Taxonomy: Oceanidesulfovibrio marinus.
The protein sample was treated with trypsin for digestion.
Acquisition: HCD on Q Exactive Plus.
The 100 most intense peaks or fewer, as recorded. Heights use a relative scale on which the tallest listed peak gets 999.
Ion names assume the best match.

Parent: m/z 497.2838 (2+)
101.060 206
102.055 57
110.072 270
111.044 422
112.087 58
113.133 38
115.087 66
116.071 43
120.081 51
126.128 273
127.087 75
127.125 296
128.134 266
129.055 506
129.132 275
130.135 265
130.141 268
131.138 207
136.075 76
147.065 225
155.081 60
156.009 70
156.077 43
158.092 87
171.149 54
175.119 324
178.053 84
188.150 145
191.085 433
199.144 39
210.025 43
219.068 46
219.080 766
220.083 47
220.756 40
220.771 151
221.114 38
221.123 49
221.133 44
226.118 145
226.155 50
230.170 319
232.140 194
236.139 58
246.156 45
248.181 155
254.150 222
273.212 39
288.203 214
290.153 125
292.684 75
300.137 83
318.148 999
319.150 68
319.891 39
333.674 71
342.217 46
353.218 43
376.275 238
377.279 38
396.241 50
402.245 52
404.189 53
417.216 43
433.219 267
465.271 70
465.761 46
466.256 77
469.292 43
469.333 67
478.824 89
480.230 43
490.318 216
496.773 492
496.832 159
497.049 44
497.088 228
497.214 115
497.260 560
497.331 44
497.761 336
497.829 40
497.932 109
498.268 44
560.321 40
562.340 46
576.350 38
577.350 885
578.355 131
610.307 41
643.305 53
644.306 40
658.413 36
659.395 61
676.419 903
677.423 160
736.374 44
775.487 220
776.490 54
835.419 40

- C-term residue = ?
  Lysine, i.e. K.

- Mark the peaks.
  y1 376.275, y2 490.318, y3 577.350, y4 676.419, y5 775.487, b2 219.080, b3 318.148, b4 417.216, y3-NH3 560.321, y4-H2O 658.413, y4-NH3 659.395, b2-CH4SO 155.081, b3-CH4SO 254.150, b3-H2O 300.137, b4-CH4SO 353.218, a2 191.085, a3 290.153, internal VV-CO 171.149, internal VV 199.144, intact tag 230.170, reporter ion 126.128, reporter ion 127.125, reporter ion 128.134, reporter ion 129.132, reporter ion 130.135, reporter ion 130.141, reporter ion 131.138, b2 isotope 220.083, b3 isotope 319.150, y1 isotope 377.279, y3 isotope 578.355, y4 isotope 677.423, y5 isotope 776.490

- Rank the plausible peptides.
  M[Oxidation]AVVSNK[TMT6plex]
ID confidence: very strong, 98%

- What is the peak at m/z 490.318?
  m/z 490.318 is due to y2, that is, the last 2 residues (NK), charge 1+.

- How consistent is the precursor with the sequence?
  Error in ppm: +0.3 (calculated m/z 497.2837).

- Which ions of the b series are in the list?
  b2, b3 and b4.

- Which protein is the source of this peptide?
  phosphoglycolate phosphatase (E8L03_13645, A0ABX6NGZ7), residues 106 to 112 (shared; other genes: 1).